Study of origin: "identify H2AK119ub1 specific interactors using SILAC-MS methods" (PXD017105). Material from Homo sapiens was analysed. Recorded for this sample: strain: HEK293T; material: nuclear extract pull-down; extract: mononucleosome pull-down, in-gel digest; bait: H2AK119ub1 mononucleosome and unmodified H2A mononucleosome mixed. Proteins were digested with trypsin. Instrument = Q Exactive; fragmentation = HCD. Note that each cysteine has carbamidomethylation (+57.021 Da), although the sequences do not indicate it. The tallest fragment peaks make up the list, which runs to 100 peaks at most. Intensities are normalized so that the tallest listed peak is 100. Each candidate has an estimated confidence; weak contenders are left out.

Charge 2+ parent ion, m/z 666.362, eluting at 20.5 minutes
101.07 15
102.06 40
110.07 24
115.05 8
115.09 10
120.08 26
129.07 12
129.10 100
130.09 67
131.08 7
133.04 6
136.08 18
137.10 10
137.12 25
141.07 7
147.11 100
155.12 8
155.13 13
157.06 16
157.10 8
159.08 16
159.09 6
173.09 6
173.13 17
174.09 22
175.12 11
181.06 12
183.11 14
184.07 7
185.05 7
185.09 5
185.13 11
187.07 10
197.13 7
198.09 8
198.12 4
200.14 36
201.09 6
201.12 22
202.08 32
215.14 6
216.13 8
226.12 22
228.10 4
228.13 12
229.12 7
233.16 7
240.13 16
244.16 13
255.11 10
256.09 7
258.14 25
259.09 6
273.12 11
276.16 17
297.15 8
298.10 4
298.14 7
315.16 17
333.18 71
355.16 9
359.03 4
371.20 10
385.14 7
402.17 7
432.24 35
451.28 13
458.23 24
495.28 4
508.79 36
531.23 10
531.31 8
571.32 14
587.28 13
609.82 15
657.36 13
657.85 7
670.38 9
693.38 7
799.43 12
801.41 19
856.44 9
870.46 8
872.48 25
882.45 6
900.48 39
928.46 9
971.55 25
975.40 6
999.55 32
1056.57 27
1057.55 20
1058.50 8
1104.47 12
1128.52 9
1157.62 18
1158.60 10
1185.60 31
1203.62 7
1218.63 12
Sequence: ISDDRLTVVGEK
Assignment confidence: 99%
Other contenders: none in contention
PTMs: none
Formula: C56H98N16O21
Protein match: Set1/Ash2 histone methyltransferase complex subunit ASH2 (ASH2L, Q9UBL3)
Location: 394-405
Measured neutral mass: 1330.709 Da
Peak assignments:
102.06,imm E
129.10,y1-H2O
130.09,y1-NH3
147.11,y1
173.13,a2
183.11,b2-H2O
201.12,b2
258.14,y2-H2O
276.16,y2
298.14,b3-H2O
333.18,y3
432.24,y4
451.28,y8 2+
508.79,y9 2+
531.31,y5
587.28,b5
609.82,y11 2+
657.36,parent-H2O 2+
657.85,parent-NH3 2+
801.41,b7
872.48,a8
900.48,b8
971.55,a9
999.55,b9
1056.57,b10
1157.62,a11
1185.60,b11
1218.63,y11